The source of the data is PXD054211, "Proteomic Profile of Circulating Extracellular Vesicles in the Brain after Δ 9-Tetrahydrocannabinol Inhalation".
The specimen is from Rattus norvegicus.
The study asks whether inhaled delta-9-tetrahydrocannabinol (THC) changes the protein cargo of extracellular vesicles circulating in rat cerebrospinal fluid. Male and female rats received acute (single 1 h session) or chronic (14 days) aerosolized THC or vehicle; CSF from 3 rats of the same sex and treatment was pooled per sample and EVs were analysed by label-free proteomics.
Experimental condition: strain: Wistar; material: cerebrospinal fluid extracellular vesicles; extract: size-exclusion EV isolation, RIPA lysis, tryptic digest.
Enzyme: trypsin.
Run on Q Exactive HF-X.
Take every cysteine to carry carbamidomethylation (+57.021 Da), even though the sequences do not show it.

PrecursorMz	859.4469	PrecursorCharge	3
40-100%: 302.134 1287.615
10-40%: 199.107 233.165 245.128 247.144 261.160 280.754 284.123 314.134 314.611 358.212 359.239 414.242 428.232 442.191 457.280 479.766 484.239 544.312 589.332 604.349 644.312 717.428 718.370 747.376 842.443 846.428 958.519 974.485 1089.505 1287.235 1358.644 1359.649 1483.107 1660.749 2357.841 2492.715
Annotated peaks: PT internal at 199.107; FI-CO internal at 233.165; PF internal at 245.128; VF internal at 247.144; FI internal at 261.160; b3-H2O at 284.123; b3 at 302.134; PTD internal at 314.134; PFI internal at 358.212; y3 at 359.239; PTDQ internal at 442.191; PFIV internal at 457.280; b5-H2O at 484.239; y5 at 589.332; PFIVF internal at 604.349; y12^2 at 644.312; PFIVFI internal at 717.428; y6 at 718.370; y8 at 846.428; b9 at 958.519; y9 at 974.485; y10 at 1089.505; y12 at 1287.615; y13 at 1358.644; y13 13C at 1359.649
Leading candidate: TAELSPFIVFIAPTDQGAETEALR
ID confidence: high
PTMs: none; Calculated monoisotopic mass: 2575.3170 Da; Mass error: +0.7 ppm; Bond coverage: 10 of 23; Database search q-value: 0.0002; Source protein: 55 kDa erythrocyte membrane protein (Mpp1, Q6F6B2); Residues: 391-414; Precursor neutral mass: 2575.319 Da; Residues the ladder does not order: T1-E3, L4-V9, F10-I11, P13-T14, G17-A18, T20-E21, A22-R24